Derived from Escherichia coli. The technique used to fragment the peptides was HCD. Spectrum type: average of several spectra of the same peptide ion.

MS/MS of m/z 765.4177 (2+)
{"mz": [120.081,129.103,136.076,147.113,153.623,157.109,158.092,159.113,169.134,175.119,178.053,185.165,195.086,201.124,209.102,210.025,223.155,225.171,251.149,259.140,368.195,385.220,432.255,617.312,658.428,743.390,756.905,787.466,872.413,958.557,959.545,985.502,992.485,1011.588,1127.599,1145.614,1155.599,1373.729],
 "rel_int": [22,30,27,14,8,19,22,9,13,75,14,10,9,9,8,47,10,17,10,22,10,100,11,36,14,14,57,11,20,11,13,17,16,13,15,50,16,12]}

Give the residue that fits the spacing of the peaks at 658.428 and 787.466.
Subtraction gives 129.038, which matches the residue mass of glutamate (E) (129.043).

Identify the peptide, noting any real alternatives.
RIDQTEEILGVTR (high, 99%)

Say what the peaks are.
157.109 -> y1-H2O+ | 158.092 -> y1-NH3+ | 175.119 -> y1+ | 201.124 -> int. VT | 259.140 -> y2-NH3+ | 368.195 -> b3-NH3+ | 385.220 -> b3+ | 432.255 -> y4+ | 658.428 -> y6+ | 756.905 -> p-NH3++ | 787.466 -> y7+ | 872.413 -> b7+ | 985.502 -> b8+ | 1127.599 -> y10-H2O+ | 1145.614 -> y10+ | 1155.599 -> b10+ | 1373.729 -> y12+